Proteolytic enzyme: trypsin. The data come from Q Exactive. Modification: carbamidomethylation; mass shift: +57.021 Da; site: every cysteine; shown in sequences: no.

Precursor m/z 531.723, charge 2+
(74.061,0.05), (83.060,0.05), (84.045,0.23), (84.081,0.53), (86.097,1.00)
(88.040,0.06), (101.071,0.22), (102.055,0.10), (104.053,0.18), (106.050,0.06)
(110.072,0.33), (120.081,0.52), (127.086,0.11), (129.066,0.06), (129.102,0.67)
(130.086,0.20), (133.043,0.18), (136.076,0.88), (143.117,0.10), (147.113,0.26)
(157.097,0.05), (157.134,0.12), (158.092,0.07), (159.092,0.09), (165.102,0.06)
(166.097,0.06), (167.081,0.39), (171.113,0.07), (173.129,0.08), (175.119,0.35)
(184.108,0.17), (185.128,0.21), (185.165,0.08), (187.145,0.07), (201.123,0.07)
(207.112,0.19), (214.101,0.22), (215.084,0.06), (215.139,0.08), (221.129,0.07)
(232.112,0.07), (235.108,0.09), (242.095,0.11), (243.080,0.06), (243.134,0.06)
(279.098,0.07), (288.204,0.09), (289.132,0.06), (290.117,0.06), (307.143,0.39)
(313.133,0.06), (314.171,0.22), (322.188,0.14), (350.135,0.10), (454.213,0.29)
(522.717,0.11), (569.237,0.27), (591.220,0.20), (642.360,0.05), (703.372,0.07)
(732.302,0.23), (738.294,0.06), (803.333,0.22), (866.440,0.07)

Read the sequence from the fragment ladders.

Taking the precursor at m/z 531.723 with its charge of 2+, we get a neutral mass of 1061.431 Da.

The y series goes from the C-terminus, and its starting value is water plus a proton (19.018):
y1 147.113: +128.095 = K
y2 307.143: +160.030 = C(+57.02)
y3 454.213: +147.070 = F
y4 569.237: +115.024 = D
y5 732.302: +163.065 = Y
y6 803.333: +71.031 = A
MH+ exceeds the last y ion by 259.11, corresponding to possibly C(+57.02) + V, or M + Q (order not shown)

These singly charged ions give only part of the sequence: <259.11>AYDFCK.

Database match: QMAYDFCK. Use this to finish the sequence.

- QM: calculated 259.099, observed 259.11
Its calculated mass is 1061.431 Da, and the precursor gives 1061.431.

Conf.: 0.99
Ions assigned: 84.045 is imm(Q-NH3) | 84.081 is imm(K-NH3) | 88.040 is imm(D) | 101.071 is a1 | 104.053 is imm(M) | 120.081 is imm(F) | 129.102 is y1-H2O | 130.086 is y1-NH3 | 133.043 is imm(C(cam)) | 136.076 is imm(Y) | 147.113 is y1 | 232.112 is a2 | 242.095 is b2-H2O | 243.080 is b2-NH3 | 289.132 is y2-H2O | 290.117 is y2-NH3 | 307.143 is y2 | 313.133 is b3-H2O | 350.135 is int. AYD | 454.213 is y3 | 522.717 is precursor-H2O++ | 569.237 is y4 | 591.220 is b5-H2O | 732.302 is y5 | 738.294 is b6-H2O | 803.333 is y6